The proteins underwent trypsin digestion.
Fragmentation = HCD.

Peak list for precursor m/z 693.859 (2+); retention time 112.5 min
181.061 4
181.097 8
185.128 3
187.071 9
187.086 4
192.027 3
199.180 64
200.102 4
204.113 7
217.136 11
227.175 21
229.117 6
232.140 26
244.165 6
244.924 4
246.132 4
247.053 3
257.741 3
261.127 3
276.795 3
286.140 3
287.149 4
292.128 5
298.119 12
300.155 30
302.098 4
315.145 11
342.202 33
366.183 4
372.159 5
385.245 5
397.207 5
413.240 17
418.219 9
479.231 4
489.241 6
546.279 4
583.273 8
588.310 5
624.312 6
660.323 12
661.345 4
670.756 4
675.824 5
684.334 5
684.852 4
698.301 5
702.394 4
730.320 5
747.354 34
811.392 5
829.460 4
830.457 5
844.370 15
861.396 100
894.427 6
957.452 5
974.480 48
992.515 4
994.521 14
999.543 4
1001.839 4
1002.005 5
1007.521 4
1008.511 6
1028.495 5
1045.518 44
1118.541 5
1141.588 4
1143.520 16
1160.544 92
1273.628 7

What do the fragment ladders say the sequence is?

Charge 2+ and m/z 693.859 put the neutral mass of the precursor at 1385.703 Da.

y ladder (C-terminus first), start = water + proton (19.018):
y2 232.140: +213.122 = tentatively G + R, or N + V, order unknown
y3 418.219: +186.079 = W
y4 546.279: +128.060 = Q
y5 660.323: +114.044 = N
y6 747.354: +87.031 = S
y7 861.396: +114.042 = N
y8 974.480: +113.084 = L/I
y9 1045.518: +71.038 = A
y10 1160.544: +115.026 = D
y11 1273.628: +113.084 = L/I
Going from the last y ion to the whole peptide (MH+): 113.08 = L/I

b ladder (N-terminus first), start = proton (1.007):
b2 227.175: +226.168 = tentatively L/I + L/I
b3 342.202: +115.027 = D
b4 413.240: +71.038 = A

These singly charged ions give only part of the sequence: LLDALNSNQW<213.122>. Read L as L or I.

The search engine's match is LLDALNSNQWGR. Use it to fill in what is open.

213.122: GR, 213.123 by calculation
The whole peptide comes to 1385.705 Da, against 1385.703 measured.

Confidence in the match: 0.99
What each peak is: y7+ (861.396), y10+ (1160.544), a2+ (199.180), y8+ (974.480), y9+ (1045.518), y6+ (747.354), b3+ (342.202), internal-LDA (300.155), y2+ (232.140), b2+ (227.175), b4+ (413.240), y10-NH3+ (1143.520), y7-NH3+ (844.370), y5+ (660.323), internal-QW (315.145), internal-DA (187.071), y3+ (418.219), y11+ (1273.628), internal-LD (229.117), y9-NH3+ (1028.495), a4+ (385.245), y6-NH3+ (730.320), y8-NH3+ (957.452), y4+ (546.279), y8-NH3++ (479.231), internal-QW-CO (287.149), p-H2O++ (684.852), internal-AL (185.128)